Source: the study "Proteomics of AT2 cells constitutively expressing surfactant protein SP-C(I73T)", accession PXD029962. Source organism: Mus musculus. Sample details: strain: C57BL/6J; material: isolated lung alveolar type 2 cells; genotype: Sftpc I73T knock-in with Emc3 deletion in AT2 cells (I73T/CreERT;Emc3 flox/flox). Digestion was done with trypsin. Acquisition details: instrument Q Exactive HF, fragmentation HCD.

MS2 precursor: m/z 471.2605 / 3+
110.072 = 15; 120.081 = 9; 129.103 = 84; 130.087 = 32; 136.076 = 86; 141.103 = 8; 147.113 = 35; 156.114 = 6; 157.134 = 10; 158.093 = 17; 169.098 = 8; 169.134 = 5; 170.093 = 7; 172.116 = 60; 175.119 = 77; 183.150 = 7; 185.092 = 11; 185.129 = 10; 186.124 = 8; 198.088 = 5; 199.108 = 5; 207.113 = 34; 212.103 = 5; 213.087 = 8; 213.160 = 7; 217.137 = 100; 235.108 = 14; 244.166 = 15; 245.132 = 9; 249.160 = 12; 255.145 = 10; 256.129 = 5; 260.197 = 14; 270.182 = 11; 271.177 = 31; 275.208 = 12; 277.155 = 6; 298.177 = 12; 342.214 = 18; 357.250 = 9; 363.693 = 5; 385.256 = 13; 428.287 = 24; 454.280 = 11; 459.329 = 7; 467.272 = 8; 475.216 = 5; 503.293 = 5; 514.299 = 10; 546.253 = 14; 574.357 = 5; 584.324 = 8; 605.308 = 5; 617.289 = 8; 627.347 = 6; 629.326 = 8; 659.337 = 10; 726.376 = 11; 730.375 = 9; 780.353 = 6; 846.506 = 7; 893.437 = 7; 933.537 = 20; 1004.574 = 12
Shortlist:
1) MIYASSK[Carbamidomethyl]DAIKK (prob. 75%)
Neutral mass: 1410.760 Da
Explained peaks: y1-H2O 129.103, y1-NH3 130.087, imm. Y 136.076, y1 147.113, a2 217.137, b2 245.132, y2 275.208, y4 459.329, y8 2+ 467.272, internal SSK[Carbamidomethyl]D 475.216, y5 574.357, y10 2+ 584.324, y7 846.506, y8 933.537, y9 1004.574